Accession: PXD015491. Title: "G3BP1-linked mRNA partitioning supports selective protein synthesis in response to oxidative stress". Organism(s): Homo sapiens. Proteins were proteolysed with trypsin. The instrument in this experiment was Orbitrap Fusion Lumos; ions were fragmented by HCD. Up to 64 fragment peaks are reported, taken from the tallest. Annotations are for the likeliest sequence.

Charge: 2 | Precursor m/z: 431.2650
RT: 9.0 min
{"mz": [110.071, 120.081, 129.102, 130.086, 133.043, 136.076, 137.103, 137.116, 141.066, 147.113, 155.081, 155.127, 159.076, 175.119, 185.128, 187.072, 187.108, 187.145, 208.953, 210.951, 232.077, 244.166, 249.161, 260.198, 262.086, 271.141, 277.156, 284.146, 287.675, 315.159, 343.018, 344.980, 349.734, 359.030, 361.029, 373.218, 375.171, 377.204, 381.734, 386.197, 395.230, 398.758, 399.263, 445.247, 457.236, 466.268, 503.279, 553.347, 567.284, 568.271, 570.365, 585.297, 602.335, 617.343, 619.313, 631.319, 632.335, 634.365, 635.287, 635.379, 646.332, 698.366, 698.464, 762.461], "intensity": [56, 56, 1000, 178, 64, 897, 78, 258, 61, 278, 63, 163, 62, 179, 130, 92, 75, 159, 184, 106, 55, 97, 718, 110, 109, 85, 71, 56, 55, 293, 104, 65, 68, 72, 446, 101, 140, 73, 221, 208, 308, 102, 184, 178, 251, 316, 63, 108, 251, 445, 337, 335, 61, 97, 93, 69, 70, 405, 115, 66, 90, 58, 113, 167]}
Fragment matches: y1 at 147.113 | y2 at 260.198 | y5 at 634.365 | y6 at 762.461 | y6 2+ at 381.734 | b5 at 602.335 | y1-H2O at 129.102 | y1-NH3 at 130.086 | y5-CH4SO at 570.365 | y5-NH3 at 617.343 | y6-CH4SO at 698.464 | y6-CH4SO 2+ at 349.734 | y6-NH3 2+ at 373.218
Suggested sequence: VKNM(+15.99)LLK (prob. 0.99)
Molecular formula: C38H72N10O10S
Mass error: +0.1 ppm
Explained intensity: 27%
Backbone bonds with an ion: 4 of 6